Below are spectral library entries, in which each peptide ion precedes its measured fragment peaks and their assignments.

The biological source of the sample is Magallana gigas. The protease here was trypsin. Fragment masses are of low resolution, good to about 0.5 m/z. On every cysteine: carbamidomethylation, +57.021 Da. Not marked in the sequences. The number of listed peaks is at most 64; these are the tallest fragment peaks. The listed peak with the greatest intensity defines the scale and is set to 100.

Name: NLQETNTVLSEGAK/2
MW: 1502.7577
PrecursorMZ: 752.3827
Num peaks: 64
356.24 8 b3
485.33 11 b4
491.23 32 y5
535.63 10
536.39 35
568.20 8 b5-H2O
586.53 27
587.42 20
604.30 41 y6
605.31 7 y6 isotope
621.02 13
621.86 8
630.00 44
630.94 8
638.94 48 y12^2+
665.57 7
672.96 7
683.33 9 b6-NH3
690.40 8
691.69 9
694.09 8
695.22 11
695.91 7
698.30 21
699.04 9
700.27 13 b6
702.88 8
703.49 17 y7
708.41 8
717.42 11
719.74 8
721.24 9
723.11 7
725.66 8
726.43 13
727.27 8
729.59 11
730.83 10
731.65 9
734.49 62
735.39 28
739.68 11
743.13 100 precursor-H2O^2+
743.87 30
762.41 8
784.02 12
804.44 12 y8
882.49 8 b8-H2O
883.41 12 b8-NH3
900.49 51 b8
901.46 21
912.12 9
918.46 21 y9
996.44 14 b9-NH3
1013.39 17 b9
1014.74 9
1019.46 33 y10
1020.53 12 y10 isotope
1034.42 8
1148.55 34 y11
1149.59 15 y11 isotope
1218.48 14
1276.65 14 y12
1277.77 10 y12 isotope
Certainty: confident, 99%

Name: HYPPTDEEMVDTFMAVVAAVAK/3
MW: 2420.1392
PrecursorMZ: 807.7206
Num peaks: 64
388.33 17 y4
459.37 15 y5
558.29 24 y6
600.41 12 b10^2+
657.45 31 y7
658.37 7 y7 isotope
708.44 22 b12^2+
728.51 31 y8
729.59 8 y8 isotope
739.47 7
745.55 7
764.15 9
773.11 40 b13-H2O^2+
782.10 23 b13^2+
789.36 14
790.34 10
792.46 11
793.75 6
795.28 7
796.08 8
797.84 7
798.60 9
833.55 7
838.36 7 b14-H2O^2+
847.50 24 b14^2+
850.72 12
859.54 36 y9
860.55 12 y9 isotope
873.75 8
874.40 9
883.07 46 b15^2+
923.61 15 b16-H2O^2+
924.76 9
928.06 8
932.64 41 b16^2+
933.54 6
951.63 6
967.80 20
968.56 11
969.39 12 b8
973.14 8 b17-H2O^2+
980.52 7
981.78 35 b17^2+
982.48 28
1000.62 11
1006.56 15 y10
1007.52 6 y10 isotope
1017.65 100 b18^2+
1018.48 6
1044.09 8 b19-H2O^2+
1052.19 13 y20-H2O^2+
1053.18 41 b19^2+
1054.04 8
1060.83 20
1061.57 16
1088.33 6
1089.33 8
1100.34 9 b9
1102.81 37 b20^2+
1107.55 6 y11
1138.14 17 b21^2+
1199.31 8
1204.67 6 y12-H2O
1222.59 9 y12
Certainty: confident, 99%

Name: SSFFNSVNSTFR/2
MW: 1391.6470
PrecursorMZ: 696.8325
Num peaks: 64
272.25 7
304.20 17 b3-H2O or y2-H2O
322.23 18 b3 or y2
423.30 14 y3
441.34 8 a4
469.34 10 b4
510.28 26 y4
536.17 8
565.35 8 b5-H2O
566.32 7
572.95 11
583.08 24
589.48 10
601.16 17
607.34 8 y5-NH3
610.03 58 y10^2+
624.39 58 y5
625.39 17 y5 isotope
635.37 8
638.41 7
644.25 8
652.09 12
653.26 11
661.56 10
670.41 26 b6
671.56 7 b6 isotope
674.59 8
675.47 8
678.67 27
679.50 51
680.48 12
681.62 10
684.23 9
685.14 11
687.24 36
688.11 100 precursor-H2O^2+
723.48 28 y6
724.45 10 y6 isotope
733.47 7
734.35 13
751.44 12 b7-H2O
752.39 11
759.64 12
769.50 11 b7
788.16 57
789.06 10
810.46 49 y7
811.57 15 y7 isotope
852.67 76
853.45 15
866.42 7 b8-NH3
883.44 9 b8
888.45 18
889.46 8
907.60 12
909.15 63
910.04 10
923.18 7
924.48 65 y8
925.47 20 y8 isotope
965.88 9
1054.47 9 b10-NH3
1071.53 32 y9
1072.47 12 y9 isotope
Certainty: confident, 99%

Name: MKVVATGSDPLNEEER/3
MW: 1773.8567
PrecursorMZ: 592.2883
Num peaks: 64
279.20 14
392.11 9
433.29 11 y3
443.89 100 y7^2+
445.10 27
445.94 12
458.30 13 b4
472.31 9
484.38 9
499.30 10
501.40 19
514.72 34
529.35 13 b5
530.22 9
534.90 47
535.75 14
536.40 18
541.46 11
550.50 16 b11^2+
557.46 16
560.42 9
562.26 24 y4
563.33 14
566.32 11
569.47 20
571.26 27
572.21 9
573.48 19 y10^2+
574.38 50
575.29 20
576.29 12
577.09 9
580.57 55
581.39 15
583.14 66
584.01 62
623.66 9
630.42 9 b6
659.48 19
671.99 9 b13^2+
676.29 50 y5
677.36 15 y5 isotope
684.35 21
686.22 16
702.42 10
703.53 12
708.51 17
709.55 11
711.39 9
712.45 18
749.22 9
774.49 9 b8
783.53 17
786.53 14
789.46 11 y6
796.50 10
805.02 9
886.45 28 y7
887.42 11 y7 isotope
889.47 34 b9
890.40 19 b9 isotope
956.39 19
957.44 12
1037.50 11
Certainty: probable, 90%

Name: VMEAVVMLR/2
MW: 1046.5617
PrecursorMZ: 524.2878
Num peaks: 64
155.14 8
203.12 17 a2
231.16 26 b2
288.29 12 y2
332.25 4 a3
360.28 13 b3
381.32 5
399.32 4
400.44 4
409.35 6 y7^2+
411.46 4
419.27 30 y3
431.28 25 b4
432.31 6 b4 isotope
437.58 5
439.88 9
448.57 4
474.96 11 y8^2+
480.44 8
485.30 4
488.39 5
493.25 5
496.42 4
497.81 20
498.91 8
500.13 6
502.26 10 a5
503.48 55
504.30 9
505.40 5
506.29 10
507.19 5
512.12 13
515.09 21
515.76 9
517.44 6
518.33 62 y4
519.29 9 y4 isotope
530.18 4 b5
534.32 9
568.31 15
575.46 5
596.10 4
607.05 4
615.98 32
617.38 33 y5
618.42 8 y5 isotope
620.14 5
621.00 4
629.28 23 b6
630.46 7 b6 isotope
638.00 13
666.36 5
672.56 22
688.47 34 y6
689.39 10 y6 isotope
702.13 7
760.39 9 b7
779.45 10
817.48 100 y7
818.45 25 y7 isotope
873.45 6 b8
878.49 4
902.48 5
Certainty: confident, 99%